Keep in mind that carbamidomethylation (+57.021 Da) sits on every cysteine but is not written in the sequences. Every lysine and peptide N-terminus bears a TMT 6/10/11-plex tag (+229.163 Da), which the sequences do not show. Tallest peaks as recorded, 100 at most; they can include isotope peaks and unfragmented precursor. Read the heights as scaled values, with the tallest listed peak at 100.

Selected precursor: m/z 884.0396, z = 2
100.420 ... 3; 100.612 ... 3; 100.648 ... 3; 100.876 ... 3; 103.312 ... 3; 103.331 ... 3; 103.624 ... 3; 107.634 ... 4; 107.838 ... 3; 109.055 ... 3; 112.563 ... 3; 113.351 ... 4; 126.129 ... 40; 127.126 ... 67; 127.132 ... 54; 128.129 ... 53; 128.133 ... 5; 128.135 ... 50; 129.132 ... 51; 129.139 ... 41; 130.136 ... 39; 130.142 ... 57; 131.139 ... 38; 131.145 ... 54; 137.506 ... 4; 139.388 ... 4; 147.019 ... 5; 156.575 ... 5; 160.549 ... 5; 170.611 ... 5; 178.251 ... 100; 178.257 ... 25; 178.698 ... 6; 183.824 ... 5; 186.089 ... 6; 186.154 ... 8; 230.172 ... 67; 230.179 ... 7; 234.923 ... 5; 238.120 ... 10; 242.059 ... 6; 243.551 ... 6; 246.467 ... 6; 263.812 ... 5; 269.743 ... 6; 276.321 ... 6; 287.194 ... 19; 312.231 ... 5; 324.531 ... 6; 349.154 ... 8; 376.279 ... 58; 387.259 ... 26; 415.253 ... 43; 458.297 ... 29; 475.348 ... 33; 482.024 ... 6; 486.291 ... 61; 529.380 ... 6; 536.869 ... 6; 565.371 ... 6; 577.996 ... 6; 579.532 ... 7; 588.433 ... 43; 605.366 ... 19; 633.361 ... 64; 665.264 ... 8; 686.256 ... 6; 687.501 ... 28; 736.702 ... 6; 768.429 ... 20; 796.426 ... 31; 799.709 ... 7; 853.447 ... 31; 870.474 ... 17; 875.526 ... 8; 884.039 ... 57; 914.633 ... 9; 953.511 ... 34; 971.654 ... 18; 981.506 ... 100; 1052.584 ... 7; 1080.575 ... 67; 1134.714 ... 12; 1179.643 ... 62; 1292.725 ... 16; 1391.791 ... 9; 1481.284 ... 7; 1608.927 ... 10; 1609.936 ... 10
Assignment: GQAFYGQVVLVK - high, 99%
Mods: only the fixed ones | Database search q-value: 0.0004 | Residues the ladder does not order: none
What each peak is: 981.506 b7, 127.126 reporter ion, 230.172 whole tag, 1080.575 b8, 633.361 b4, 1179.643 b9, 486.291 b3, 376.279 y1, 130.142 reporter ion, 884.039 prec^2, 127.132 reporter ion, 131.145 reporter ion, 128.129 reporter ion, 129.132 reporter ion, 128.135 reporter ion, 415.253 b2, 588.433 y3, 129.139 reporter ion, 126.129 reporter ion, 130.136 reporter ion, 131.139 reporter ion, 953.511 a7, 475.348 y2, 796.426 b5, 853.447 b6, 458.297 a3, 687.501 y4, 387.259 a2, 768.429 a5, 605.366 a4, 287.194 b1, 971.654 y7, 1292.725 b10, 1134.714 y8, 914.633 y6, 1391.791 b11, 875.526 prec-17^2, 349.154 internal YGQ, 1052.584 a8, 186.089 internal GQ, 312.231 internal VVL, 128.133 reporter ion

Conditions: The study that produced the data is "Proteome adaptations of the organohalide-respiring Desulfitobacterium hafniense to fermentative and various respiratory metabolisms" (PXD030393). The sample was obtained from Desulfitobacterium hafniense DCB-2. The proteins underwent trypsin digestion. These are HCD spectra acquired on Orbitrap Fusion Lumos.